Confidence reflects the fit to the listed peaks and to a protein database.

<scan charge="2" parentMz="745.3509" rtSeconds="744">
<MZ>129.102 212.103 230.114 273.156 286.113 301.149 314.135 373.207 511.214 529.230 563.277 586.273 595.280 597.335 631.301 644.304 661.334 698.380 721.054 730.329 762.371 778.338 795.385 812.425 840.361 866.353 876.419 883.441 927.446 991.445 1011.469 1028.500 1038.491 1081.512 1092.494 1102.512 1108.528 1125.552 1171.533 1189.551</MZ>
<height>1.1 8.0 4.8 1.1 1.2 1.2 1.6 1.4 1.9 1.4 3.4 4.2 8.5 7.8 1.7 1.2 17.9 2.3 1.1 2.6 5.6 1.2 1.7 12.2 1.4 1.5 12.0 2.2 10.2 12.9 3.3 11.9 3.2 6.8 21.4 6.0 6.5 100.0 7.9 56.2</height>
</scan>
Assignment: ASAAPTDNTPLM[Oxidation]ER
Probability: 0.99
Modified residues: oxidation on M12; Calculated mass: 1488.6879 Da; Precursor error: -0.4 ppm; Matched intensity: 87%; Backbone bonds with an ion: 7 of 13; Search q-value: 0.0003; From protein: oligopeptidase A (PPAR00522_LOCUS4570, A0A7S0UST3); Neutral mass: 1488.687 Da
Labelled peaks:
1125.552 y10-CH4SO
1189.551 y10
1092.494 y9
661.334 y5
991.445 y8
812.425 y7-CH4SO
876.419 y7
1028.500 y9-CH4SO
927.446 y8-CH4SO
595.280 y10 2+
212.103 b3-H2O
1171.533 y10-H2O
597.335 y5-CH4SO
762.371 y6
230.114 b3
586.273 y10-H2O 2+
563.277 y10-CH4SO 2+
698.380 y6-CH4SO
314.135 int(PTD)
301.149 b4
644.304 y5-NH3
273.156 a4

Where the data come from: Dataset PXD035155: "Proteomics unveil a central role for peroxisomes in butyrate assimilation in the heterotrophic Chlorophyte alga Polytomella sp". Sample from Polytomella sp. SAG 198.80. Sample conditions: strain: SAG 198.80; material: cells; medium: HBP medium with butyrate (1 gC/L); time: exponential growth phase. Proteolysis was carried out with trypsin. Instrument used: Q Exactive HF.